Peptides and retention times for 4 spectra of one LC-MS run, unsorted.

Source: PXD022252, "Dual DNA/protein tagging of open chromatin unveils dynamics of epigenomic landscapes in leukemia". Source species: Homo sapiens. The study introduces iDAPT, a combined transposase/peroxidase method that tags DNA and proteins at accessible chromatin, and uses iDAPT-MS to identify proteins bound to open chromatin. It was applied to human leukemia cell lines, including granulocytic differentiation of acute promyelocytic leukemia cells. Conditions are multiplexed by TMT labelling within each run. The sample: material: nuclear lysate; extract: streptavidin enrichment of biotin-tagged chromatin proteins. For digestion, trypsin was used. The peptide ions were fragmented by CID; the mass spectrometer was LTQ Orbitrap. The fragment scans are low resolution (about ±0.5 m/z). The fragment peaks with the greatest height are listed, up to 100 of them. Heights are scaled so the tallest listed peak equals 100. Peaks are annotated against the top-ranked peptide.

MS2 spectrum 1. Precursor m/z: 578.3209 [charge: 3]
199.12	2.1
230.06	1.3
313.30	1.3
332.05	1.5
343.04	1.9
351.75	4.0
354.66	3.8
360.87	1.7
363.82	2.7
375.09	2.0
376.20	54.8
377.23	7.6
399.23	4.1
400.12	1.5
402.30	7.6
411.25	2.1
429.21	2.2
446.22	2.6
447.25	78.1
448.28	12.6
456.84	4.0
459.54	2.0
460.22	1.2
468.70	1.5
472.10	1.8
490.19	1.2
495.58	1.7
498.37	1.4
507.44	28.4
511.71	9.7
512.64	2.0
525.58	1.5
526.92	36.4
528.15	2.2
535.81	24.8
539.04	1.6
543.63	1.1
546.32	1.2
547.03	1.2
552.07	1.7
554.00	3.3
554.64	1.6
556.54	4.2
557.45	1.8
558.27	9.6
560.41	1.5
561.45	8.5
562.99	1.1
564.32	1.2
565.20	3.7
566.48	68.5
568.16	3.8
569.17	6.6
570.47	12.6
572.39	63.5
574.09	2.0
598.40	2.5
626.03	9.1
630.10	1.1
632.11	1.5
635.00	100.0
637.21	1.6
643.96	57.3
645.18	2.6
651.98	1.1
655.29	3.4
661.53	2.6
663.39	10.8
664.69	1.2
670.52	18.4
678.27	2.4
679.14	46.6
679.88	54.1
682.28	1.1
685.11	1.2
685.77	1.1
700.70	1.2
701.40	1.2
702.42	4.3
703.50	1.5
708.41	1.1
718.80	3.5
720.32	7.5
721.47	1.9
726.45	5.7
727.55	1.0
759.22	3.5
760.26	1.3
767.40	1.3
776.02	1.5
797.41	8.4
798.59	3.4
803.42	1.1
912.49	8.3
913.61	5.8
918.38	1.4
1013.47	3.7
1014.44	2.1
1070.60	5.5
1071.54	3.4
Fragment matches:
376.20  y1
377.23  y1 13C
399.23  b7++
411.25  y6++
429.21  y2-H2O
447.25  y2
448.28  y2 13C
456.84  b8++
507.44  b9++
526.92  b10-H2O++
535.81  b10++
558.27  y3-H2O
570.47  b11-H2O++
572.39  precursor-H2O+++
635.00  b12-H2O++
643.96  b12++
655.29  b5
663.39  y4
670.52  b13-H2O++
679.14  b13++
702.42  y5-H2O
703.50  y5-H2O 13C
720.32  y5
721.47  y5 13C
726.45  b6
727.55  b6 13C
797.41  b7
798.59  b7 13C
912.49  b8
913.61  b8 13C
1013.47  b9
1014.44  b9 13C
1070.60  b10
1071.54  b10 13C
Candidate: [TMT6plex]-LGPASAADTGSEAK[TMT6plex] (prob. 99%)
tR = 15.8 min

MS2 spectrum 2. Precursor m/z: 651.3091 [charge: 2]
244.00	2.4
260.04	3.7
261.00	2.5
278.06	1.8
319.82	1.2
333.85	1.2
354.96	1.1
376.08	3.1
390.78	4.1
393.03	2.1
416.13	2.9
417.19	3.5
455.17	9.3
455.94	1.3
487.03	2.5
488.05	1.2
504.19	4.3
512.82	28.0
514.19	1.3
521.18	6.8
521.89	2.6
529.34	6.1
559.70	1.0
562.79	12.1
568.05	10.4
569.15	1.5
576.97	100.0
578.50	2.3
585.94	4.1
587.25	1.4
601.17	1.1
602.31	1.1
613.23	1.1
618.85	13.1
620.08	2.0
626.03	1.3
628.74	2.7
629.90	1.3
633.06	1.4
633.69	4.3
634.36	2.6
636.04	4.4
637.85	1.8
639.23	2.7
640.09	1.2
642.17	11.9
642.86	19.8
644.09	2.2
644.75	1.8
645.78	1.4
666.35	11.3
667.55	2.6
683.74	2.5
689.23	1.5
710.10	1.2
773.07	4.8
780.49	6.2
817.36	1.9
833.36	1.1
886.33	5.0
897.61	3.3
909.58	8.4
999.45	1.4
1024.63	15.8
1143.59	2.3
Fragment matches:
260.04  y2-H2O
376.08  y3-NH3
393.03  y3
416.13  b1
455.17  b5++
504.19  y4-H2O
512.82  b6++
529.34  b2
576.97  b7++
642.17  precursor-H2O++
666.35  b3
780.49  b4
886.33  y7
909.58  b5
1024.63  b6
Candidate: [TMT6plex]-WLHNEDQM (prob. 99%)
tR = 20.1 min

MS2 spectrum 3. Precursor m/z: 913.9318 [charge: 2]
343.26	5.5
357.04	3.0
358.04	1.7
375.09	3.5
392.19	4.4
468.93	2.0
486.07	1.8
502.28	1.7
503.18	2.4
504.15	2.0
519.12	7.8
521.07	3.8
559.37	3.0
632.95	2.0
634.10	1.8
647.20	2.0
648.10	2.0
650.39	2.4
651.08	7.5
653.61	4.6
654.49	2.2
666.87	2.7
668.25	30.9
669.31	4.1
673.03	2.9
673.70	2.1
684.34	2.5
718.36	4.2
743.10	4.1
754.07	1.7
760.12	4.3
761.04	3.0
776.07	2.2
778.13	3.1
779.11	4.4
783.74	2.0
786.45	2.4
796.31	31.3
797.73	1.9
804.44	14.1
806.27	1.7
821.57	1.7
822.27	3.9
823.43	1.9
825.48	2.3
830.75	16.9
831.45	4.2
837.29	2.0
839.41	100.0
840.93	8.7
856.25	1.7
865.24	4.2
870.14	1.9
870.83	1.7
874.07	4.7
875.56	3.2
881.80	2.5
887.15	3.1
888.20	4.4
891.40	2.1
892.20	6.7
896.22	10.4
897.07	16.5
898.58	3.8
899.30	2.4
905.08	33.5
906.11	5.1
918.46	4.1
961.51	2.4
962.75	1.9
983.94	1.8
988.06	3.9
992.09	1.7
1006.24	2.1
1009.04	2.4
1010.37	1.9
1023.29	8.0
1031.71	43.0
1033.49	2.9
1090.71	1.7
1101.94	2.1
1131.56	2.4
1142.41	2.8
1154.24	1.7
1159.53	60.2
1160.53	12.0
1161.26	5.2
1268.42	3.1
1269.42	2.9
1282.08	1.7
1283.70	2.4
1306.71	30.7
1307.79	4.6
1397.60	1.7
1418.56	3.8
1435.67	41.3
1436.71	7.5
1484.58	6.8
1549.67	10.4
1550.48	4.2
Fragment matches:
343.26  b1
375.09  y3-NH3
392.19  y3
503.18  y4-H2O
521.07  y4
559.37  b3
668.25  y5
669.31  y5 13C
786.45  b5-H2O
796.31  y6
804.44  b5
891.40  y7-H2O
905.08  precursor-H2O++
918.46  b6
1023.29  y8
1031.71  b7
1131.56  a8
1159.53  b8
1160.53  b8 13C
1268.42  y10
1269.42  y10 13C
1306.71  b9
1307.79  b9 13C
1418.56  b10-NH3
1435.67  b10
1436.71  b10 13C
1484.58  y12
1549.67  b11
1550.48  b11 13C
Candidate: [TMT6plex]-ISENMNLQFENQM (prob. 99%)
tR = 63.4 min

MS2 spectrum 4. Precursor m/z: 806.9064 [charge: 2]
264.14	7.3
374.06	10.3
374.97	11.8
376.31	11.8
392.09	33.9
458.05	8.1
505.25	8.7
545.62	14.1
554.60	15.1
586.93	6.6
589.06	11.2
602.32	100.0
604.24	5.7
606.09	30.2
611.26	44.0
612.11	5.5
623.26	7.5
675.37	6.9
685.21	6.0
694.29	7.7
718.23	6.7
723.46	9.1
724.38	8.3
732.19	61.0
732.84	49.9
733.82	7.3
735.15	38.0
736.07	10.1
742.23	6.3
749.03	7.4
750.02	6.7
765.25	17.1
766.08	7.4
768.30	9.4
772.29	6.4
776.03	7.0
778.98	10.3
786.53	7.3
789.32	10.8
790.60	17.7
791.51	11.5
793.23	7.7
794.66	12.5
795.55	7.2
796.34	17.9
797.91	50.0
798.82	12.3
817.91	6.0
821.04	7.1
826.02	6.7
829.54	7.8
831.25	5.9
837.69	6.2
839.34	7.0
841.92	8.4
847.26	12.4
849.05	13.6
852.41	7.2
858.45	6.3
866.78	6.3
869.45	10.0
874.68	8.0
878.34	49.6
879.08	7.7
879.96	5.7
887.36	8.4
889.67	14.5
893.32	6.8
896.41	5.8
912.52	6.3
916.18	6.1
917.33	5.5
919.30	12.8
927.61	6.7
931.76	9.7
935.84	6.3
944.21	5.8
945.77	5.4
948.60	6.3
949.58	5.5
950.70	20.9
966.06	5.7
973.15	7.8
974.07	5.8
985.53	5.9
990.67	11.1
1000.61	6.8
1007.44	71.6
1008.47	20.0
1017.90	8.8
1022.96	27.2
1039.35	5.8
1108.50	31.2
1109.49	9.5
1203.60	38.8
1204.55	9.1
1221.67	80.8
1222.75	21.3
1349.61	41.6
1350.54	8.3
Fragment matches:
264.14  y2
374.06  y3-H2O
374.97  y3-NH3
392.09  y3
505.25  y4
606.09  y5
623.26  b3
694.29  b4
718.23  y6-NH3
735.15  y6
736.07  y6 13C
765.25  b5
766.08  b5 13C
797.91  precursor-H2O++
831.25  y7-NH3
878.34  b6
919.30  y8
1007.44  b7
1008.47  b7 13C
1108.50  b8
1109.49  b8 13C
1203.60  b9-H2O
1204.55  b9-H2O 13C
1221.67  b9
1222.75  b9 13C
1349.61  b10
1350.54  b10 13C
Candidate: [TMT6plex]-TYEAALETIQNM (prob. 99%)
tR = 69.9 min